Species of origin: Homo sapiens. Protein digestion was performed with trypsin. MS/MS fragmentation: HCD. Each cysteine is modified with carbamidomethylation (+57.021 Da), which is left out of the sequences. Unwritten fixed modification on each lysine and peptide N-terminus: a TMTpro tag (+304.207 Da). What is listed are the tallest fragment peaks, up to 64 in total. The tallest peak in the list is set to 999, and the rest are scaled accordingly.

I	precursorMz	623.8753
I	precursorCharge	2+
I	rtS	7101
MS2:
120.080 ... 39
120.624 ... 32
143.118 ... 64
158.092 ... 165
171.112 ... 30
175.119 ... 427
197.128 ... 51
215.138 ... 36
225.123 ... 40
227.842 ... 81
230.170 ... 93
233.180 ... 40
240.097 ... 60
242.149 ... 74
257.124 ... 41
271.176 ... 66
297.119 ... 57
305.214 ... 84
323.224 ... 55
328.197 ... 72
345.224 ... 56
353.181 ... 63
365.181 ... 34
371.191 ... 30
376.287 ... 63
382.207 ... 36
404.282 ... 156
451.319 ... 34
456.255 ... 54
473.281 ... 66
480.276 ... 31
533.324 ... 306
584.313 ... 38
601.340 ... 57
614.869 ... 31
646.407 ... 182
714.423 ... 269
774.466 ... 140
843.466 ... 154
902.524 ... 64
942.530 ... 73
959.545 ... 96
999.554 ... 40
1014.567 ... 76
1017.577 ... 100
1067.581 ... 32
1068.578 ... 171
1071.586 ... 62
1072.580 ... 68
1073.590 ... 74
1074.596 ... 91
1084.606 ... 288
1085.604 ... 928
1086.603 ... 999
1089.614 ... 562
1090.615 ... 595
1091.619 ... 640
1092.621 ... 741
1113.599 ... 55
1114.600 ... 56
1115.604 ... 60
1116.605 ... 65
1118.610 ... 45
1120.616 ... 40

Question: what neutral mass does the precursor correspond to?
The expression (m/z − 1.00728) × 2 evaluates to 1245.736 Da.

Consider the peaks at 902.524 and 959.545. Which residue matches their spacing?
Difference 57.021, in line with glycine (G) (residue mass 57.021).

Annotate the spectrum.
175.119 → y1+
345.224 → y3+
473.281 → y4+
601.340 → y5+
714.423 → y6+
843.466 → y7+
404.282 → b1+
533.324 → b2+
646.407 → b3+
774.466 → b4+
902.524 → b5+
959.545 → b6+
158.092 → y1-NH3+
271.176 → y2-NH3+
328.197 → y3-NH3+
456.255 → y4-NH3+
584.313 → y5-NH3+
376.287 → a1+
614.869 → p-H2O++
353.181 → ELQ-H2O internal
371.191 → ELQ internal
305.214 → intact tag

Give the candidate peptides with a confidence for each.
VELQQGLR
Est. probability: 99%

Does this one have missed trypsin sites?
Missed cleavages: none.

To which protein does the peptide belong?
Small ribosomal subunit protein mS27 (MRPS27, Q92552), residues 234 to 241.